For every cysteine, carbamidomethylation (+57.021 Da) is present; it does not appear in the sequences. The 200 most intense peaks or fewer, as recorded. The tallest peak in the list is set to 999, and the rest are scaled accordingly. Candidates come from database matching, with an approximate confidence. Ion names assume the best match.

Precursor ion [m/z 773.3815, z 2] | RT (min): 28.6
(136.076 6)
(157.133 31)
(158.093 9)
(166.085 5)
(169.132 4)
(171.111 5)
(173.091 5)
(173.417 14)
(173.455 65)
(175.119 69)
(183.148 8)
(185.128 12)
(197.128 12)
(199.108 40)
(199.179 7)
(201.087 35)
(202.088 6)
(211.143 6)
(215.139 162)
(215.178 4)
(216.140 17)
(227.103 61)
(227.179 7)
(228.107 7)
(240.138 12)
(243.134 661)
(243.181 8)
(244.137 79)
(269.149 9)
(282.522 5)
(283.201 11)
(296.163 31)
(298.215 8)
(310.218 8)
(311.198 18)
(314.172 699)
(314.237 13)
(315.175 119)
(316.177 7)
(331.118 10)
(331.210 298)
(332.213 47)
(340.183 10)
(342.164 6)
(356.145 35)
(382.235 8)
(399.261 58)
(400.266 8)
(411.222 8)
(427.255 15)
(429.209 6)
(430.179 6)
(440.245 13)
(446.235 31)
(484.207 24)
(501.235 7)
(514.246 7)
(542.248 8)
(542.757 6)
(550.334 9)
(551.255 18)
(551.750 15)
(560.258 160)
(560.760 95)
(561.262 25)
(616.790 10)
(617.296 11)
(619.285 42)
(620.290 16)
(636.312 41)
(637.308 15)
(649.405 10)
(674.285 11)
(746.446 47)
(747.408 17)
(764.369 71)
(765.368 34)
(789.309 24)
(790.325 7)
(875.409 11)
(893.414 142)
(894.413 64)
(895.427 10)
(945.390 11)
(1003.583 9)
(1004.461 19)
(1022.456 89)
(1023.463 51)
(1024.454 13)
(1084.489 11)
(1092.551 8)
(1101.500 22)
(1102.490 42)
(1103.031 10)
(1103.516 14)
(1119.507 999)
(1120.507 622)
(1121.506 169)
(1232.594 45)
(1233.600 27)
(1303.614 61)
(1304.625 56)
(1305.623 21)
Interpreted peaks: [(157.133, "internal AL-CO"), (158.093, "y1-NH3"), (173.091, "internal EA-CO"), (175.119, "y1"), (183.148, "internal LP-CO"), (185.128, "internal AL"), (199.108, "internal PE-CO"), (201.087, "internal EA"), (202.088, "internal EA isotope"), (211.143, "internal LP"), (215.139, "a2"), (216.140, "a2 isotope"), (227.103, "internal PE"), (228.107, "internal PE isotope"), (243.134, "b2"), (244.137, "b2 isotope"), (296.163, "b3-H2O"), (314.172, "b3"), (315.175, "b3 isotope"), (316.177, "b3 2nd isotope"), (331.210, "y3"), (332.213, "y3 isotope"), (356.145, "internal PEE"), (399.261, "a4"), (400.266, "a4 isotope"), (411.222, "internal EALP"), (427.255, "b4"), (429.209, "y4-NH3"), (446.235, "y4"), (484.207, "internal PEEQ"), (551.255, "y9-H2O++"), (551.750, "y9-NH3++"), (560.258, "y9++"), (560.760, "y9++ isotope"), (561.262, "y9++ 2nd isotope"), (619.285, "y5-NH3"), (620.290, "y5-NH3 isotope"), (636.312, "y5"), (764.369, "y6"), (765.368, "y6 isotope"), (789.309, "internal PEEQW[Trp->Kynurenin]D"), (875.409, "y7-H2O"), (893.414, "y7"), (894.413, "y7 isotope"), (1022.456, "y8"), (1023.463, "y8 isotope"), (1101.500, "y9-H2O"), (1102.490, "y9-NH3"), (1119.507, "y9"), (1120.507, "y9 isotope"), (1121.506, "y9 2nd isotope"), (1232.594, "y10"), (1233.600, "y10 isotope")]
Ranking: {"LEALPEEQW[Trp->Kynurenin]DGVR": "90%"}
Elemental formula: C67H104N18O24
Mass error: +0.9 ppm
Backbone bonds with an ion: 10 of 12
Protein match: 2-hydroxyglutaryl-CoA dehydratase D-component (hgdB, D5RC19)
Species: Fusobacterium nucleatum
Measured neutral mass: 1544.748 Da
Residues the ladder does not order: L1-E2, G11-V12

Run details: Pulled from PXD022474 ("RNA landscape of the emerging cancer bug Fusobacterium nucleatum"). The sample analysed here came from Fusobacterium nucleatum subsp. nucleatum ATCC 23726. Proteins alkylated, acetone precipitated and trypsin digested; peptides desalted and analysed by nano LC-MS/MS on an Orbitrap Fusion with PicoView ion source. Sample conditions: strain: ATCC 23726. The protease used was trypsin. Instrument: Orbitrap Fusion (fragmentation by HCD).